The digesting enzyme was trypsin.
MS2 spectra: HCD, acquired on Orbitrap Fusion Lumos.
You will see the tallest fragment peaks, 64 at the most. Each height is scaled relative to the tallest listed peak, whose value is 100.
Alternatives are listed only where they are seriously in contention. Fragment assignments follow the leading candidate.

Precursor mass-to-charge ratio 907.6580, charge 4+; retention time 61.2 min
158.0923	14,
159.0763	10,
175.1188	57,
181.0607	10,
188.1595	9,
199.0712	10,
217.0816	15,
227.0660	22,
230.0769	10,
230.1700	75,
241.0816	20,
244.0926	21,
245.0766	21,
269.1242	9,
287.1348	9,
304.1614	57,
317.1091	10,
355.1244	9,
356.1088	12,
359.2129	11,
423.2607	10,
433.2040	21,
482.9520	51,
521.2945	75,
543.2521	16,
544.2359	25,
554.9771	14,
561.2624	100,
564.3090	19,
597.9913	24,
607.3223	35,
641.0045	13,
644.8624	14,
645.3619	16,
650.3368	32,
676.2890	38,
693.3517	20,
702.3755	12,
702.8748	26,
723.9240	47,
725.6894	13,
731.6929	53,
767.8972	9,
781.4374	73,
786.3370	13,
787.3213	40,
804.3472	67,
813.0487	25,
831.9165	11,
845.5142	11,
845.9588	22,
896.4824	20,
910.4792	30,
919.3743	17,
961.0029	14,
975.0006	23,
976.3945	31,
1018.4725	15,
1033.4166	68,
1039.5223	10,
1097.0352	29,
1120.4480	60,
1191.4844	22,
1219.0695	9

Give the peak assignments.
175.1188	y1
304.1614	y2
433.2040	y3
561.2624	y4
676.2890	y5
804.3472	y6
919.3743	y7
976.3945	y8
1033.4166	y9
1120.4480	y10
1191.4844	y11
359.2129	b1
845.5142	b3
423.2607	b3(2+)
723.9240	b6(2+)
482.9520	b6(3+)
781.4374	b7(2+)
521.2945	b7(3+)
845.9588	b8(2+)
564.3090	b8(3+)
910.4792	b9(2+)
607.3223	b9(3+)
975.0006	b10(2+)
650.3368	b10(3+)
1039.5223	b11(2+)
693.3517	b11(3+)
1097.0352	b12(2+)
731.6929	b12(3+)
1219.0695	b14(2+)
813.0487	b14(3+)
158.0923	y1-NH3
287.1348	y2-NH3
543.2521	y4-H2O
544.2359	y4-NH3
786.3370	y6-H2O
787.3213	y6-NH3
159.0763	internal AS
217.0816	internal ED-CO
227.0660	internal ED-H2O
230.0769	internal GGD
244.0926	internal DQ
245.0766	internal ED
317.1091	internal SGGD
230.1700	whole tag

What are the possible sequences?
(tmt)-EK(tmt)EK(tmt)EDDEEEEDEDASGGDQDQEER, 0.99

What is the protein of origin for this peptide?
Double-strand-break repair protein rad21-like protein (RAD21, A0A0B8S022), residues 530 to 554.

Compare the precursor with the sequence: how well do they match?
The calculated m/z is 907.6591, so the error is -1.2 ppm.

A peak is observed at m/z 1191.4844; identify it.
m/z 1191.4844 represents y11, namely the last 11 residues (ASGGDQDQEER), charge 1+.

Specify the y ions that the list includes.
y1, y2, y3, y4, y5, y6, y7, y8, y9, y10 and y11.